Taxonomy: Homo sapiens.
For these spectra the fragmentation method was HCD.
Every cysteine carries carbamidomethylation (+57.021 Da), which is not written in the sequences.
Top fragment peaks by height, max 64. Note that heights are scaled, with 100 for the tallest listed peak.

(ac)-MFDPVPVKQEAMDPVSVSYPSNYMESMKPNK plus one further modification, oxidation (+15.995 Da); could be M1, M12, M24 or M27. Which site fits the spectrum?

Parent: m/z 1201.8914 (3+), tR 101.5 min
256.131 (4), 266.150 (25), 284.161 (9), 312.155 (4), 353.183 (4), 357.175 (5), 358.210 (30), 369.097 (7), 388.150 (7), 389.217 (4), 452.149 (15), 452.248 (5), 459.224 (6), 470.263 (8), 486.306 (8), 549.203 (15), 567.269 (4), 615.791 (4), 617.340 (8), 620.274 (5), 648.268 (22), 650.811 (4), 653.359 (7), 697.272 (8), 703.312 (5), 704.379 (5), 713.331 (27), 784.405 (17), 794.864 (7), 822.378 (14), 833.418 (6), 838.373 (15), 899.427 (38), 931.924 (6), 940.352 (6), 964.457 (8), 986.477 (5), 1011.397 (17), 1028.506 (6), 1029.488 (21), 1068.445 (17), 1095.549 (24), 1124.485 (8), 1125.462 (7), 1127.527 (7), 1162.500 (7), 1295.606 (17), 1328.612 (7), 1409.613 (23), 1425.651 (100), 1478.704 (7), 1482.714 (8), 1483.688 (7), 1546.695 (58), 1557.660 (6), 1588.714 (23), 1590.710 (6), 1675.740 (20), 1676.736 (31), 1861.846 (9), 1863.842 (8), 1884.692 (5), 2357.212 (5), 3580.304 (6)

The peptide is (ac)-M(ox)FDPVPVKQEAMDPVSVSYPSNYMESMKPNK; the site is M1. ion(s): b3 at 452.149, b4 at 549.203 and b5 at 648.268 | fits: M1 | does not fit: M12. The assignment to M1 agrees with y12 2+ at 713.331, y12 at 1425.651 and b13 at 1546.695, while the assignment to M24 does not. Supporting ion data: y12 2+ at 713.331, y12 at 1425.651 and b13 at 1546.695. Fit: M1, not M27.

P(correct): 99%
Fragment ions: 266.150 (internal PVS-H2O), 284.161 (internal PVS), 312.155 (internal DPV), 358.210 (y3), 388.150 (b3-CH4SO), 452.149 (b3), 459.224 (internal FDPV), 470.263 (internal PVSVS), 486.306 (y4), 549.203 (b4), 617.340 (y5), 620.274 (a5), 648.268 (b5), 650.811 (b11 2+), 653.359 (internal PVKQEA), 704.379 (y6), 713.331 (y12 2+), 794.864 (y13 2+), 822.378 (b14 2+), 833.418 (y7), 838.373 (y14 2+), 964.457 (y8), 1029.488 (y18 2+), 1127.527 (y9), 1328.612 (y11), 1425.651 (y12), 1478.704 (y26 2+), 1546.695 (b13), 1588.714 (y13), 1675.740 (y14), 1676.736 (y14 isotope), 1861.846 (y16)